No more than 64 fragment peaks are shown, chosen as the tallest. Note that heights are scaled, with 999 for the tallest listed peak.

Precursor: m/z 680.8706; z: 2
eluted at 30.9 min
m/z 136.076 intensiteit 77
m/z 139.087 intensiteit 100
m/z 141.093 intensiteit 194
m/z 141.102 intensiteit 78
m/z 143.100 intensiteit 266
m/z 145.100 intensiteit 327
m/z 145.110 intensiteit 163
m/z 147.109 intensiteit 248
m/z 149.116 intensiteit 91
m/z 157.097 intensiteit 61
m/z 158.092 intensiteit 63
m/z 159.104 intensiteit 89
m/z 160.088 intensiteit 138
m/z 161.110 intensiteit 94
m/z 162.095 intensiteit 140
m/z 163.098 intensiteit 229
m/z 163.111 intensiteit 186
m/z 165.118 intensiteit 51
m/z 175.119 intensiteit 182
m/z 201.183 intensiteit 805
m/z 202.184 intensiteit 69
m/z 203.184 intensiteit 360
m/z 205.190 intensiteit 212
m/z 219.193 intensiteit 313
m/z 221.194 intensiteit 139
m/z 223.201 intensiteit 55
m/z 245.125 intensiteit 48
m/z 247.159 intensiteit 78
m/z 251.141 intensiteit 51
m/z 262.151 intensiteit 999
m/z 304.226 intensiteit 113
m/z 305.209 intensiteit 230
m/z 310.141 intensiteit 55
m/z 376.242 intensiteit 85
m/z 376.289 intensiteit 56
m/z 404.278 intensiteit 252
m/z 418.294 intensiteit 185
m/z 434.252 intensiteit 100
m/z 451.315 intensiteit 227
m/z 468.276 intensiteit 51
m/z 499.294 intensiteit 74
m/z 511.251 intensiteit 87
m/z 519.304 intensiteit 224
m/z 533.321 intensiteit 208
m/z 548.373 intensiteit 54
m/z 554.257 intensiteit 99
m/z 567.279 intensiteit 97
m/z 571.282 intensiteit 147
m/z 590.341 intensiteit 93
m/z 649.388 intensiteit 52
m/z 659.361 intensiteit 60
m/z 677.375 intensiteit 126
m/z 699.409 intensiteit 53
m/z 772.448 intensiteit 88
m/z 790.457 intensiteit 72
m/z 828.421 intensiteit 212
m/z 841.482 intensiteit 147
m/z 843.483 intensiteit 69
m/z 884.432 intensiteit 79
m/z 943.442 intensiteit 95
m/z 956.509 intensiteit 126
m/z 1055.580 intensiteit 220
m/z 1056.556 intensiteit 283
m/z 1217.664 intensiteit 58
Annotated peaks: [(158.092, "y(1)-NH3"), (175.119, "y(1)"), (245.125, "y(2)-NH3"), (262.151, "y(2)"), (305.209, "cleaved tag"), (310.141, "int(PPD)"), (418.294, "b(1)"), (533.321, "b(2)"), (554.257, "y(5)-NH3"), (571.282, "y(5)"), (590.341, "b(3)"), (659.361, "b(4)-H2O"), (677.375, "b(4)"), (772.448, "b(5)-H2O"), (790.457, "b(5)"), (828.421, "y(8)"), (943.442, "y(9)")]
Peptide: (itraq8)-LDGSLPPDSR
Confidence: confident
Runners-up: none
Modifications: an iTRAQ 8-plex tag on the N-terminus; Molecular formula: C51[13C]7H97N16[15N]O20; Error: -2.5 ppm; Share of listed intensity explained: 29%; Backbone bonds with an ion: 7 of 9; Protein match: Basement membrane-specific heparan sulfate proteoglycan core protein (HSPG2, P98160)

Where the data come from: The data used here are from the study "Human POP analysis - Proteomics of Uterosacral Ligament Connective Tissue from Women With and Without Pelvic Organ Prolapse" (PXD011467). Derived from Homo sapiens. Conditions of this sample: material: uterosacral ligament connective tissue. The proteins were cleaved with trypsin. The peptides were measured on Q Exactive.